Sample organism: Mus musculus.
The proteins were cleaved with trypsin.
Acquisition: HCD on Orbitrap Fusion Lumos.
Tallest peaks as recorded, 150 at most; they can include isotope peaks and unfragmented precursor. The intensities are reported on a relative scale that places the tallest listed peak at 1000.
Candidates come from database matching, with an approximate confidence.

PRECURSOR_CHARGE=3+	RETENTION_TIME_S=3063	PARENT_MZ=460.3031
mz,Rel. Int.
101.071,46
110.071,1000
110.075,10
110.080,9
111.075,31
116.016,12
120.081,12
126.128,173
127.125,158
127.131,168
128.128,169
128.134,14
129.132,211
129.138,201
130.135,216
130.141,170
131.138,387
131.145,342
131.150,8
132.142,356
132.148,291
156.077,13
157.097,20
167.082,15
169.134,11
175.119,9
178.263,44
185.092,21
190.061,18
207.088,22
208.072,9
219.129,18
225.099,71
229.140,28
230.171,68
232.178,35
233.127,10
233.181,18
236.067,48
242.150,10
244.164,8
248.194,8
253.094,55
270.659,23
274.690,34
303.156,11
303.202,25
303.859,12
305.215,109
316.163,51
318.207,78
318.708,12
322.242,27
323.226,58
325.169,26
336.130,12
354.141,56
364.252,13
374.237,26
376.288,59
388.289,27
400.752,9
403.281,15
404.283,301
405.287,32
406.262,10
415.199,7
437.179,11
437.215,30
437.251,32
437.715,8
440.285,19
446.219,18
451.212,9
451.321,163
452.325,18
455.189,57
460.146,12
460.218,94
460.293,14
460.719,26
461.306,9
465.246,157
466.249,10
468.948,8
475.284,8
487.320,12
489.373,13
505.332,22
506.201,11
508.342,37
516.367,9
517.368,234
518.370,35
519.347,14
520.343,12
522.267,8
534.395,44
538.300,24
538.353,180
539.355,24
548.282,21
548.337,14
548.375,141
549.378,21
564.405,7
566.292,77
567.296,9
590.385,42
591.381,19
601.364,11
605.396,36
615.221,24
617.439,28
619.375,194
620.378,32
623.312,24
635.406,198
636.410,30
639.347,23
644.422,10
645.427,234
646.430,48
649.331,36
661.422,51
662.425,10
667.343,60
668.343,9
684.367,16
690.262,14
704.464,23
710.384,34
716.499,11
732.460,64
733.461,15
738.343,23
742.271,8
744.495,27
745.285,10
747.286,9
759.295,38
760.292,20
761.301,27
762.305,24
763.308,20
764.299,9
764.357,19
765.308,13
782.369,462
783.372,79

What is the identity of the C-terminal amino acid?
Lysine (K)

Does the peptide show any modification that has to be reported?
Yes, this peptide carries a TMTpro tag on the N-terminus and a TMTpro tag on K7.

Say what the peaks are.
y1 at 451.321, y2 at 538.353, y3 at 635.406, y3^2 at 318.207, b1 at 404.283, b2 at 517.368, b3 at 645.427, b4 at 744.495, y2-H2O at 520.343, a1 at 376.288, a2 at 489.373, a4 at 716.499, immonium Q at 101.071, intact tag at 305.215, tag reporter at 126.128, tag reporter at 127.125, tag reporter at 127.131, tag reporter at 128.128, tag reporter at 128.134, tag reporter at 129.132, tag reporter at 129.138, tag reporter at 130.135, tag reporter at 130.141, tag reporter at 131.138, tag reporter at 131.145, tag reporter at 131.150, tag reporter at 132.142, tag reporter at 132.148, y3^2+i at 318.708, b1+i at 405.287, y1+i at 452.325, b2+i at 518.370, y2+i at 539.355, y3+i at 636.410, b3+i at 646.430

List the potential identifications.
1. [+304.2071]-VIQVPSK[+304.2071] - strong